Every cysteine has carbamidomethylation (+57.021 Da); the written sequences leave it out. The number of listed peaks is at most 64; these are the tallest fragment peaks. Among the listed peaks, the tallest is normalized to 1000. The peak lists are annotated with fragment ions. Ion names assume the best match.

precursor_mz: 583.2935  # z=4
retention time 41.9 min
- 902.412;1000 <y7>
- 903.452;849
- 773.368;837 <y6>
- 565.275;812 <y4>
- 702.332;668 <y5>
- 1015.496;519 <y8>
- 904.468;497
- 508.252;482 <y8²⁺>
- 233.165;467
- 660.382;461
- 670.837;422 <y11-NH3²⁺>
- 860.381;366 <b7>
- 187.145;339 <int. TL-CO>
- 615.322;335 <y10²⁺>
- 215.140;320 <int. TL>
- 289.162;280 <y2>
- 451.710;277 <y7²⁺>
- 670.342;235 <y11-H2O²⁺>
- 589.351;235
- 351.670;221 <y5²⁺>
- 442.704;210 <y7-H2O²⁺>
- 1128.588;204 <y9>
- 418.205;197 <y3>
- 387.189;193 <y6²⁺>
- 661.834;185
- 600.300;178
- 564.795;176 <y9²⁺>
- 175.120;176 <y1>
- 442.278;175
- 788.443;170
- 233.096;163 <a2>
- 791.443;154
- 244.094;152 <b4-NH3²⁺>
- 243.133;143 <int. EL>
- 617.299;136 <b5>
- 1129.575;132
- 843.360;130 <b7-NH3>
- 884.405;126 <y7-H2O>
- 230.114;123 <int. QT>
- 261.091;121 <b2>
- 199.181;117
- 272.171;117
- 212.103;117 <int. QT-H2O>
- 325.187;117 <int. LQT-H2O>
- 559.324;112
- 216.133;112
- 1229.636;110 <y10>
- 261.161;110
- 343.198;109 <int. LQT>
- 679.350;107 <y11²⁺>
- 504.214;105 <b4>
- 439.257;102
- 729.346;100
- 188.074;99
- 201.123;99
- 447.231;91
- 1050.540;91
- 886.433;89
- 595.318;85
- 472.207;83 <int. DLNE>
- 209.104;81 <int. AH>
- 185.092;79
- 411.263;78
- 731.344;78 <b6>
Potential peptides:
1. MEKDLNELQTLIEAHFENR (firm, 99%)
Molecular formula: C100H160N28O34S; Error: +3.3 ppm; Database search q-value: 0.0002; Source protein: Troponin T, cardiac muscle (Tnnt2, H8WGD3); Location: 105-123
Apparently also in the isolation window: LFDQAFGLPR (2+), giving b2 261.16, y2 272.17, y4 442.28, y5 589.35, y6 660.38, y7 788.44, y9 1050.54

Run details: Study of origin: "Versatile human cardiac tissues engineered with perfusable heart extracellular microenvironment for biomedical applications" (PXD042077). Species: Sus scrofa domesticus. The sample: material: decellularized heart extracellular matrix hydrogel. Enzymatic digestion was performed using trypsin. Measured on Q Exactive HF (HCD).